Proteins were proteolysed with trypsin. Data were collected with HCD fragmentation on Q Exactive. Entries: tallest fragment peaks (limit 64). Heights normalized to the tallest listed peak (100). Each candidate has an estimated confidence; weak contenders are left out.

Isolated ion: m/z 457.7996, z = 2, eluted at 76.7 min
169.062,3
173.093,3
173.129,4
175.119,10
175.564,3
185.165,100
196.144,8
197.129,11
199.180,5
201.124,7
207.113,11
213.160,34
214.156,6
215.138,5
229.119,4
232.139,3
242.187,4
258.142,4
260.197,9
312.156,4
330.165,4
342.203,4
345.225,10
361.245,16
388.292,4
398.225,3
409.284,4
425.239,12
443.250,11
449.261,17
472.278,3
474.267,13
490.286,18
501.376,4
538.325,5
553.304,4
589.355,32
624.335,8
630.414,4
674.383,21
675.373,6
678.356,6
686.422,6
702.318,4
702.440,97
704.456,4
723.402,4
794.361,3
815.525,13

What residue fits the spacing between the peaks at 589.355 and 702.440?
Difference 113.085, in line with leucine or isoleucine (L/I) (residue mass 113.084).

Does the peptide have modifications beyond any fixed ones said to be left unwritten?
None.

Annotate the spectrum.
260.197 (y2) | 361.245 (y3) | 490.286 (y4) | 589.355 (y5) | 702.440 (y6) | 815.525 (y7) | 213.160 (b2) | 242.187 (y2-18) | 472.278 (y4-18) | 185.165 (a2) | 197.129 (TL-18 internal) | 201.124 (VE-28 internal) | 215.138 (TL internal) | 229.119 (VE internal) | 312.156 (VET-18 internal) | 330.165 (VET internal) | 342.203 (IVE internal) | 443.250 (IVET internal)

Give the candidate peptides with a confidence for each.
VIIVETLK
Confidence: very strong, 99%
Close rivals: none

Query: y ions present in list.
y2, y3, y4, y5, y6 and y7.

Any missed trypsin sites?
Missed sites: 0.